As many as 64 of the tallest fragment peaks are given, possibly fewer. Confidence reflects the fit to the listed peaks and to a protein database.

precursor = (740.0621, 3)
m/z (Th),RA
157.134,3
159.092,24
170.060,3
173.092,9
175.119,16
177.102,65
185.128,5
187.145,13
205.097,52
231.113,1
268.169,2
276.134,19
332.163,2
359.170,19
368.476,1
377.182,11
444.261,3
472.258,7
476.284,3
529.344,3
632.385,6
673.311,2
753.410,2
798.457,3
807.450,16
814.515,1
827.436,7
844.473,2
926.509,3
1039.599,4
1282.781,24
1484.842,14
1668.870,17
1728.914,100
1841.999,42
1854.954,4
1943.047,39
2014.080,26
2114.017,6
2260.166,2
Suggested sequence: GFATIDESDLLLVPDRSTLR [secure]
Molecular formula: C97H160N26O33; Theoretical neutral mass: 2217.1641 Da; Explained intensity: 83%; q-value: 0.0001; Precursor neutral mass: 2217.164 Da; Order not shown by the fragments: G1-F2, S8-D9, L10-V13, P14-D15, S17-L19
Peak annotations: y15 (1728.91); a2 (177.10); b2 (205.10); y16 (1842.00); y17 (1943.05); y18 (2014.08); y11 (1282.78); b4-18 (359.17); b3 (276.13); y14^2+ (807.45); y1 (175.12); y13 (1484.84); b4 (377.18); int. AT (173.09); b5-18 (472.26); y7-17 (827.44); y5 (632.39); y9-17 (1039.60); y8-17 (926.51); y4 (476.28); y7 (844.47)

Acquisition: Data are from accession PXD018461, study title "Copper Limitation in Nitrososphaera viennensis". The sample analysed here came from Nitrososphaera viennensis EN76. Recorded for this sample: strain: EN76; material: cells; treatment: copper limitation (TETA chelator); time: 13 days; extract: TRIzol protein extract. Protein cleavage by trypsin. What were the spectra measured on? Q Exactive Plus. The peak lists were processed by MaxQuant, which moves fragments of known charge to their 1+ m/z.